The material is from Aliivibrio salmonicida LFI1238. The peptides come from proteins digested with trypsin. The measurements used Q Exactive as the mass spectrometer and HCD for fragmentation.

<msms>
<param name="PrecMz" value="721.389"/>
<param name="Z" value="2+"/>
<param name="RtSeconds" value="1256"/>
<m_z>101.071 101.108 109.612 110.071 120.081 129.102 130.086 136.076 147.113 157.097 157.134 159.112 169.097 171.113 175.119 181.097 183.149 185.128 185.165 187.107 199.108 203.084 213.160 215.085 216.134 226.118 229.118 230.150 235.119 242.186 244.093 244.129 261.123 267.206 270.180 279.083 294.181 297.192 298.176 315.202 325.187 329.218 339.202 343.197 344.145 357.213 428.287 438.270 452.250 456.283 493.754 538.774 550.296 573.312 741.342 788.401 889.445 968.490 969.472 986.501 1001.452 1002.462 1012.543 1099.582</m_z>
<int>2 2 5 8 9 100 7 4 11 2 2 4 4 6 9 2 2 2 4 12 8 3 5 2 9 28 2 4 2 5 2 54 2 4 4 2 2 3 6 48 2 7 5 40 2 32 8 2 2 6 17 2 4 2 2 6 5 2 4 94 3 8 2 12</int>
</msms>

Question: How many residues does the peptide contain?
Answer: 14 residues long.

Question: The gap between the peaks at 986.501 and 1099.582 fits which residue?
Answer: The interval measures 113.081 and matches leucine or isoleucine (L/I), residue mass 113.084.

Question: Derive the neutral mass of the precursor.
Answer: It comes to 1440.763 Da, via (m/z − 1.00728) × 2.

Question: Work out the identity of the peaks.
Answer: 175.119 y1 +R; 573.312 y5; 788.401 y7 +SQ; 889.445 y8 +T; 986.501 y9 +P; 493.754 y9^2; 1099.582 y10 +I; 550.296 y10^2; 187.107 b2 +VS; 244.129 b3 +G; 343.197 b4 +V; 456.283 b5 +I; 968.490 y9-18; 969.472 y9-17; 169.097 b2-18; 226.118 b3-18; 325.187 b4-18; 438.270 b5-18; 159.112 a2; 216.134 a3; 315.202 a4; 428.287 a5; 129.102 int GV-28; 157.097 int GV; 171.113 int GI; 181.097 int PT-18; 185.165 int VI-28; 199.108 int PT; 213.160 int VI; 270.180 int GVI; 357.213 int SGVI; 101.071 imm Q

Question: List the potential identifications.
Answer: VSGVIPTSQNNGIR (confidence 99%)

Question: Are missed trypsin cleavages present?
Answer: No, none.

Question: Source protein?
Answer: Chromosome partitioning protein ParB (VSAL_I0059, B6EP08), residues 260 to 273.